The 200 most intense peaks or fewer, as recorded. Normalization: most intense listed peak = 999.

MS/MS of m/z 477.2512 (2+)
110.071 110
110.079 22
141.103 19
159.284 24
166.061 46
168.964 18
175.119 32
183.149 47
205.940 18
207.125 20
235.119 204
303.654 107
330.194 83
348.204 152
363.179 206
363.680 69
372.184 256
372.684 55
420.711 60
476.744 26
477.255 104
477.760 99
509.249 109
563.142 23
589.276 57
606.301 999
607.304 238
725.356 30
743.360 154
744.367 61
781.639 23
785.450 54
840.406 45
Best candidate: LPHPGYNR
Est. probability: 99%
Elemental formula: C43H64N14O11
Matched intensity: 84%
Cleavages seen: 5 of 7
Protein: FIP (Fungus-Induced Protein) Related (CELE_ZK813.3, Q23604)
Stretches of unproven order: G5-N7
Peak assignments: imm(H) (110.071) | y1 (175.119) | a2 (183.149) | int PH-CO (207.125) | int PH (235.119) | y5 2+ (303.654) | b3-H2O (330.194) | b3 (348.204) | y6 2+ (372.184) | y6 2+ isotope (372.684) | y7 2+ (420.711) | precursor 2+ (477.255) | precursor 2+ isotope (477.760) | y4 (509.249) | y5-NH3 (589.276) | y5 (606.301) | y5 isotope (607.304) | y6 (743.360) | y6 isotope (744.367) | y7 (840.406)

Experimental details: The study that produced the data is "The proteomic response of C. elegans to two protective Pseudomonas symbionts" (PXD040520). Organism: Caenorhabditis elegans. About 1,500 worms per replicate were lysed with SDS/guanidinium buffer, sonicated with glass beads, reduced, alkylated and digested by SP3. Label-free DDA HCD nanoLC-MS/MS used a 2 h gradient on a 50 cm C18 column with an Orbitrap Fusion Lumos. Conditions of this sample: material: whole body; genotype: wild type; treatment: Escherichia coli OP50 (control); time: 12 h post L4 (young adult); medium: peptone-free medium plates. Digestion: trypsin. Instrument used: Orbitrap Fusion Lumos. Fragmentation used: HCD.